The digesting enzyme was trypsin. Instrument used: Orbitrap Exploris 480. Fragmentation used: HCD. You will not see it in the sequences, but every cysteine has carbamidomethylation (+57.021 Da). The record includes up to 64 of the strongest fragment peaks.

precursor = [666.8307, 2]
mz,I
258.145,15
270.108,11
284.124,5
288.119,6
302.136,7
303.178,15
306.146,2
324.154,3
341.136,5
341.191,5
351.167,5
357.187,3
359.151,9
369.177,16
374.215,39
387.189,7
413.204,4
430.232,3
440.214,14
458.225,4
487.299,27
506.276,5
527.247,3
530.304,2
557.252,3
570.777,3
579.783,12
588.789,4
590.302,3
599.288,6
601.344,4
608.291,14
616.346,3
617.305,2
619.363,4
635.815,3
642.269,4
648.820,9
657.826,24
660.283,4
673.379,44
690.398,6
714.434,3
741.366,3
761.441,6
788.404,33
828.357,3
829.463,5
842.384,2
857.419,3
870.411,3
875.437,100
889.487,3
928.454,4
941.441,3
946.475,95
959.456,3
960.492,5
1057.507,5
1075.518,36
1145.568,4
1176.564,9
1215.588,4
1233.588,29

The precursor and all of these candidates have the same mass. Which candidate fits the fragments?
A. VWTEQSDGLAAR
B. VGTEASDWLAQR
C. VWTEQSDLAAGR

Choice B, VGTEASDWLAQR. Compare the matched b and y ions: 4 for A, 16 for B and 7 for C.

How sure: confident
Fragment ions:
303.178	y2 +QR
374.215	y3 +A
487.299	y4 +L
673.379	y5 +W
788.404	y6 +D
875.437	y7 +S
946.475	y8 +A
1075.518	y9 +E
1176.564	y10 +T
588.789	y10^2
1233.588	y11 +G
258.145	b3 +VGT
387.189	b4 +E
458.225	b5 +A
660.283	b7 +SD
959.456	b9 +WL
357.187	y3-NH3
1057.507	y9-H2O
579.783	y10-H2O^2
608.291	y11-H2O^2
369.177	b4-H2O
440.214	b5-H2O
527.247	b6-H2O
642.269	b7-H2O
828.357	b8-H2O
941.441	b9-H2O
430.232	a5
657.826	precursor-H2O^2
270.108	int. GTE-H2O
284.124	int. TEA-H2O
288.119	int. GTE
302.136	int. TEA
Probably mixed in: GMGGAMDLAVGAQR, charge 2, m/z 667.32; its peaks: y5 530.304, y6 601.344, y9 960.492, y12 1145.568